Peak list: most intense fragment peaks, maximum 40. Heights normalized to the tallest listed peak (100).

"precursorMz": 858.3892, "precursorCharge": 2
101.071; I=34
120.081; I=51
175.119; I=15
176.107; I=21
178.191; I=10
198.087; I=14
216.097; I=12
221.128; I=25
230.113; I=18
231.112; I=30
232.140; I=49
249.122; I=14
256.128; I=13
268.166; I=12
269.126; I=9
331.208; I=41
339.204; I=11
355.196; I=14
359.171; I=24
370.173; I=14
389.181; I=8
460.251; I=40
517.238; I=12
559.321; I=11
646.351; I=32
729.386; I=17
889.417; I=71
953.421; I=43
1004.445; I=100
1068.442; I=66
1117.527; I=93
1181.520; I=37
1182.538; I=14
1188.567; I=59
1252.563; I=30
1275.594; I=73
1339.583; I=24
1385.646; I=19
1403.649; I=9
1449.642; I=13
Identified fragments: 175.12 [y1]; 232.14 [y2]; 331.21 [y3]; 460.25 [y4]; 559.32 [y5]; 646.35 [y6]; 953.42 [y8]; 1068.44 [y9]; 1181.52 [y10]; 1252.56 [y11]; 1339.58 [y12]; 249.12 [b2]; 729.39 [y7-64]; 889.42 [y8-64]; 1004.45 [y9-64]; 1117.53 [y10-64]; 1188.57 [y11-64]; 1275.59 [y12-64]; 1403.65 [y13-64]; 1449.64 [y13-18]; 231.11 [b2-18]; 359.17 [b3-18]; 517.24 [b5-18]; 221.13 [a2]; 198.09 [internal-QS-18]; 216.10 [internal-QS]; 230.11 [internal-TQ]; 101.07 [immonium Q]; 120.08 [immonium F]
Suggested sequence: FTQSALDC(+57.02)M(+15.99)SVEVGR [high]
Modifications: carbamidomethylation on C8 and oxidation on M9
Elemental formula: C70H114N20O26S2
Bonds covered: 12 of 14
Measured neutral mass: 1714.764 Da
Residues the ladder does not order: F1-T2, C8-M9

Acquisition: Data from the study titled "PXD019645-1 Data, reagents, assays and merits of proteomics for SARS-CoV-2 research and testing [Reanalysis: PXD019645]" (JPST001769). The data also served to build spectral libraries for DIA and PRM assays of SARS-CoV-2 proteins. Cleavage enzyme: trypsin. The mass spectrometer was Orbitrap Fusion Lumos.